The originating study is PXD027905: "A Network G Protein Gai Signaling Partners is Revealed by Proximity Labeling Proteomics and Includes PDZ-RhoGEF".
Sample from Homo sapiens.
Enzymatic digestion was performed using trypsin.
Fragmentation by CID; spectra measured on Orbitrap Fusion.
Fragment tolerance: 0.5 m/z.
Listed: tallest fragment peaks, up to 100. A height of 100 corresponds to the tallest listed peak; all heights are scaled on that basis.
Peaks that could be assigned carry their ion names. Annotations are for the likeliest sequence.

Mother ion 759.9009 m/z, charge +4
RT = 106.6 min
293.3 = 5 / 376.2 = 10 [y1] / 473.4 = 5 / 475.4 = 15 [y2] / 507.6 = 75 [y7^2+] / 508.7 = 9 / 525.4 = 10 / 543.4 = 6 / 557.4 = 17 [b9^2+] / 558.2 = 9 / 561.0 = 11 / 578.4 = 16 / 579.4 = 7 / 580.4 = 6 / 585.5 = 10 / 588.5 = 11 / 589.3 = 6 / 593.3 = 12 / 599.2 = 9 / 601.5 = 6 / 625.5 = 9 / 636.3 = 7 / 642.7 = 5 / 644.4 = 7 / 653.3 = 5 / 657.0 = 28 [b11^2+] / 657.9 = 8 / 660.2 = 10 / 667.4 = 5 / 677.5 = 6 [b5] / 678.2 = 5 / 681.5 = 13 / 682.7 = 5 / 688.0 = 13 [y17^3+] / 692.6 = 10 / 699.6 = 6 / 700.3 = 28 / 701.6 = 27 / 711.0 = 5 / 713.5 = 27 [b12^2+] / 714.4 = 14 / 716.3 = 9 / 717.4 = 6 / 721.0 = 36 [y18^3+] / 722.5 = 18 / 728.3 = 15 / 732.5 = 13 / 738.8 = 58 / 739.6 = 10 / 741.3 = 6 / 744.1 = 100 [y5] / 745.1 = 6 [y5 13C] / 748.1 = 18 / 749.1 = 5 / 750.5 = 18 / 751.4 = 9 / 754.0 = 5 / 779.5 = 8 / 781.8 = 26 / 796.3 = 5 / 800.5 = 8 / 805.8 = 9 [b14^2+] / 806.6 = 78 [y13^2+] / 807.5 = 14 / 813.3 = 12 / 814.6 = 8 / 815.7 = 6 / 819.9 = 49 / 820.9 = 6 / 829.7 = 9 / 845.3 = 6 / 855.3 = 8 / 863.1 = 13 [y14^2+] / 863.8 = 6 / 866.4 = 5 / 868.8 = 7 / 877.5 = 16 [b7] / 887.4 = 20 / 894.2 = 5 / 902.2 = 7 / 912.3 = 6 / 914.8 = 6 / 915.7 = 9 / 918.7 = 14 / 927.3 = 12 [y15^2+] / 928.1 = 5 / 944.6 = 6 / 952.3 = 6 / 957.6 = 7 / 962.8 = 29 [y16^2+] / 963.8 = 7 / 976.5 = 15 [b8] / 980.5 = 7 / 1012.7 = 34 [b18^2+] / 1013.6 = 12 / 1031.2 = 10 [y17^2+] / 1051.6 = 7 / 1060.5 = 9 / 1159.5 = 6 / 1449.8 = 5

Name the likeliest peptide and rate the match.
[+229.1629]-M[+15.9949]EGGGAEVHAQLPSLEGDLRGPDVK[+229.1629] (99%)

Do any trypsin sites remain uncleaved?
The missed-cleavage count is 1, with no cut after R20.

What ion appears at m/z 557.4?
The m/z 557.4 peak is b9^2+, meaning the first 9 residues (MEGGGAEVH), charge 2+.